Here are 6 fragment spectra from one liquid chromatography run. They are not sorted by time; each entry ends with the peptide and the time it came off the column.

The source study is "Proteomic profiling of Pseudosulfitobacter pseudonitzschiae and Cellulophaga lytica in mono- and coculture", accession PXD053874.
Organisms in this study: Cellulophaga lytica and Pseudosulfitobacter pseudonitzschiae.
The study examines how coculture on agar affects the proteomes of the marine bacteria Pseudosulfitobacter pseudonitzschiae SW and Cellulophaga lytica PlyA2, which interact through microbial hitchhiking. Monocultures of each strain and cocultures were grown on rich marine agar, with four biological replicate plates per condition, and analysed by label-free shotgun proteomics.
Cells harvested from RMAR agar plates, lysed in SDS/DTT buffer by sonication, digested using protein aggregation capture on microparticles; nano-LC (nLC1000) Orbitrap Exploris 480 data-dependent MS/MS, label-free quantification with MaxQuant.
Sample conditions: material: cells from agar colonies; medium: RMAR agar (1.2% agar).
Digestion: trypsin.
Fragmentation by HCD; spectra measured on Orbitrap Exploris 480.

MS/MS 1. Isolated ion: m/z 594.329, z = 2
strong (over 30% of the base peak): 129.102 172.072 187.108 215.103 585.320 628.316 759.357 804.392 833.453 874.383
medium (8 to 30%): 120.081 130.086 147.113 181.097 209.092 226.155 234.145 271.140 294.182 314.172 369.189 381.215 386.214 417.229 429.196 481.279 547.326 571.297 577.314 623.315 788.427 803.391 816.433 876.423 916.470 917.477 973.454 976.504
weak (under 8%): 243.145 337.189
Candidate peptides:
1. EPKPLSNQFK: 90%
Labelled peaks: 147.113 -> y1, 294.182 -> y2, 623.315 -> y5, 833.453 -> y7, 417.229 -> y7^2, 481.279 -> y8^2, 129.102 -> y1-H2O, 130.086 -> y1-NH3, 816.433 -> y7-NH3, 209.092 -> b2-H2O, 337.189 -> b3-H2O, 547.326 -> b5-H2O, 585.320 -> precursor-H2O^2, 120.081 -> immonium F
Further peaks fit a co-eluting peptide: DVVDMGGQPNR (2+), giving 215.103 -> b2, 314.172 -> b3, 386.214 -> y3, 429.196 -> b4, 571.297 -> y5, 628.316 -> y6, 759.357 -> y7, 874.383 -> y8, 973.454 -> y9
RT: 14.8 min

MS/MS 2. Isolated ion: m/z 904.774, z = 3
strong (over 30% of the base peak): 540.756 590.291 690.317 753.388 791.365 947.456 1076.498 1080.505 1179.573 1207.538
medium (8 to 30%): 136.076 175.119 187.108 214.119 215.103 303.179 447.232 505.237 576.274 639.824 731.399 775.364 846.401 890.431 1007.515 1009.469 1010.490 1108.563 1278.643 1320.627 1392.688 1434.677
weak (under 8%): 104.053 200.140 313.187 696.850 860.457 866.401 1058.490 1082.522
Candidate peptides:
1. DVMSKDVAYAVVNLMEGVTNEGSGAR: 99%
Labelled peaks: 175.119 -> y1, 303.179 -> y3, 447.232 -> y5, 576.274 -> y6, 690.317 -> y7, 791.365 -> y8, 890.431 -> y9, 947.456 -> y10, 1076.498 -> y11, 1207.538 -> y12, 1320.627 -> y13, 1434.677 -> y14, 215.103 -> b2, 775.364 -> b7, 846.401 -> b8, 1009.469 -> b9, 505.237 -> b9^2, 1080.505 -> b10, 540.756 -> b10^2, 1179.573 -> b11, 590.291 -> b11^2, 1278.643 -> b12, 639.824 -> b12^2, 1392.688 -> b13, 696.850 -> b13^2, 753.388 -> b14^2, 1058.490 -> y11-H2O, 1010.490 -> y20-NH3^2, 187.108 -> a2, 214.119 -> internal VN, 313.187 -> internal VVN, 104.053 -> immonium M, 136.076 -> immonium Y
RT: 54.4 min

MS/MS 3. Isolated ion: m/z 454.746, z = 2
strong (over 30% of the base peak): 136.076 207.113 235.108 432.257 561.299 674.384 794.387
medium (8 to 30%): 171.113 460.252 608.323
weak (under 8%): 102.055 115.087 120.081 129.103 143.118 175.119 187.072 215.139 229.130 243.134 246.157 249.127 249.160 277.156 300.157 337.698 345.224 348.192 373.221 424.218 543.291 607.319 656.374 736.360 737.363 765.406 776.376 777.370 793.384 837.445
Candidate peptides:
1. AYLESVAR: 99%
Labelled peaks: 175.119 -> y1, 246.157 -> y2, 345.224 -> y3, 432.257 -> y4, 561.299 -> y5, 674.384 -> y6, 337.698 -> y6^2, 837.445 -> y7, 235.108 -> b2, 348.192 -> b3, 229.130 -> y2-NH3, 543.291 -> y5-H2O, 656.374 -> y6-H2O, 207.113 -> a2, 215.139 -> internal LE-CO, 243.134 -> internal LE, 249.160 -> internal YL-CO, 277.156 -> internal YL, 102.055 -> immonium E, 136.076 -> immonium Y
Further peaks fit a co-eluting peptide: LGEFSPTR (2+), giving 171.113 -> b2, 300.157 -> b3, 373.221 -> y3, 460.252 -> y4, 607.319 -> y5, 736.360 -> y6, 793.384 -> y7
RT: 18.7 min

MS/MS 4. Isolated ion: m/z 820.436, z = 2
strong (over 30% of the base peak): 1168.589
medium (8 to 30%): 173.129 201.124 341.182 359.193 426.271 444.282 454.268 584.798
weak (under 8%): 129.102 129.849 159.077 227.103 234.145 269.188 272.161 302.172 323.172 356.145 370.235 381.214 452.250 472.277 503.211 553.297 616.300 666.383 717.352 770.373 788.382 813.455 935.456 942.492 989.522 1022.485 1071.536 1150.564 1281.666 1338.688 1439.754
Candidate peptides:
1. SLTGLPEEFLTAFSK: 99%
Labelled peaks: 234.145 -> y2, 381.214 -> y3, 452.250 -> y4, 553.297 -> y5, 666.383 -> y6, 813.455 -> y7, 942.492 -> y8, 1071.536 -> y9, 1168.589 -> y10, 584.798 -> y10^2, 1281.666 -> y11, 1338.688 -> y12, 1439.754 -> y13, 201.124 -> b2, 302.172 -> b3, 359.193 -> b4, 472.277 -> b5, 129.102 -> y1-H2O, 341.182 -> b4-H2O, 454.268 -> b5-H2O, 173.129 -> a2, 444.282 -> a5, 159.077 -> internal TG, 227.103 -> internal PE, 272.161 -> internal LTG, 356.145 -> internal PEE, 503.211 -> internal PEEF, 616.300 -> internal PEEFL
RT: 51.2 min

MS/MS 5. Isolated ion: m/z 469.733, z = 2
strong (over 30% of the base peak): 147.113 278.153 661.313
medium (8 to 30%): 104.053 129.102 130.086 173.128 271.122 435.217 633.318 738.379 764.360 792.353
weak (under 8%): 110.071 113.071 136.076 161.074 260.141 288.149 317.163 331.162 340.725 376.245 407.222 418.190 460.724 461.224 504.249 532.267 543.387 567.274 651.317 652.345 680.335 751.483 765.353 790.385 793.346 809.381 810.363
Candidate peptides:
1. MRFPEMK: 99%
Labelled peaks: 147.113 -> y1, 278.153 -> y2, 504.249 -> y4, 651.317 -> y5, 288.149 -> b2, 435.217 -> b3, 532.267 -> b4, 661.313 -> b5, 331.162 -> b5^2, 792.353 -> b6, 129.102 -> y1-H2O, 130.086 -> y1-NH3, 260.141 -> y2-H2O, 790.385 -> y6-NH3, 271.122 -> b2-NH3, 418.190 -> b3-NH3, 407.222 -> a3, 633.318 -> a5, 764.360 -> a6, 460.724 -> precursor-H2O^2, 461.224 -> precursor-NH3^2, 104.053 -> immonium M
RT: 21.6 min

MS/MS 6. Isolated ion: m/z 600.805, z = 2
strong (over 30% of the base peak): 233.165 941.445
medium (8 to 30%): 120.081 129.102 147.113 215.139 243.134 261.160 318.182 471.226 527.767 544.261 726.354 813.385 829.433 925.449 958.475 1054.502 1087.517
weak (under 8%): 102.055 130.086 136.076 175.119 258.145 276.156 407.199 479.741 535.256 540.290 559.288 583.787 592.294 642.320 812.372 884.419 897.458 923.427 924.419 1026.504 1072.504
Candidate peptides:
1. LEENRPWEK: 99%
Labelled peaks: 147.113 -> y1, 276.156 -> y2, 559.288 -> y4, 829.433 -> y6, 958.475 -> y7, 479.741 -> y7^2, 1087.517 -> y8, 544.261 -> y8^2, 243.134 -> b2, 642.320 -> b5, 925.449 -> b7, 1054.502 -> b8, 129.102 -> y1-H2O, 130.086 -> y1-NH3, 258.145 -> y2-H2O, 941.445 -> y7-NH3, 471.226 -> y7-NH3^2, 535.256 -> y8-H2O^2, 215.139 -> a2, 897.458 -> a7, 1026.504 -> a8, 592.294 -> precursor-NH3^2, 102.055 -> immonium E
Further peaks fit a co-eluting peptide: FIGASGEHIDR (2+), giving 175.119 -> y1, 261.160 -> b2, 318.182 -> b3, 540.290 -> y4, 726.354 -> y6, 813.385 -> y7, 884.419 -> y8
RT: 15.2 min